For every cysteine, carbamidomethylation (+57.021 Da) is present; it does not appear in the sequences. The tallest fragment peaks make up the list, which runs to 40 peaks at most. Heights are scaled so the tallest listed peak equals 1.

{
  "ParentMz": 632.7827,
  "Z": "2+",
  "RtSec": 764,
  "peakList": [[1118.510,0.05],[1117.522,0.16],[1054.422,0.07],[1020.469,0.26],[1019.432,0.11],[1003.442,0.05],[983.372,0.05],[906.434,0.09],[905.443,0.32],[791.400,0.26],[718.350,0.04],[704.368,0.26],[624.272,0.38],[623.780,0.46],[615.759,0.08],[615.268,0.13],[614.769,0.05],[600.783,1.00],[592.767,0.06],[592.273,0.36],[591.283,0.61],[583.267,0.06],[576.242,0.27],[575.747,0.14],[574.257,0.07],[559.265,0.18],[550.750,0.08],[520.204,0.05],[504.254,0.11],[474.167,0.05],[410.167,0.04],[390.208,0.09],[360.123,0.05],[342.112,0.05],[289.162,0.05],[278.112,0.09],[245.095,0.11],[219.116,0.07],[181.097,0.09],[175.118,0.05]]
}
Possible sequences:
- M(+15.99)PDNSISNTNR | firm
Molecular formula: C48H81N17O21S; Monoisotopic mass: 1263.5514 Da; Precursor error: -0.4 ppm; Explained intensity: 75%; Measured neutral mass: 1263.551 Da; Order taken from the database: none
Identified fragments:
175.118 → y1
181.097 → b2-CH4SO
245.095 → b2
289.162 → y2
342.112 → b3-H2O
360.123 → b3
390.208 → y3
410.167 → b4-CH4SO
474.167 → b4
504.254 → y4
550.750 → y10-NH3++
559.265 → y10++
574.257 → y5-NH3
591.283 → y5
600.783 → p-CH4SO++
623.780 → p-H2O++
624.272 → p-NH3++
704.368 → y6
791.400 → y7
905.443 → y8
906.434 → y8 13C
1003.442 → y9-NH3
1020.469 → y9
1117.522 → y10
1118.510 → y10 13C

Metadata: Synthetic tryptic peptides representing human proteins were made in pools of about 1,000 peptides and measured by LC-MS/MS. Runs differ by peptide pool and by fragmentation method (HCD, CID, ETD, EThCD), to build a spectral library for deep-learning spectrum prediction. Instrument: Orbitrap Fusion ETD, HCD. The sample consists of synthetic peptides.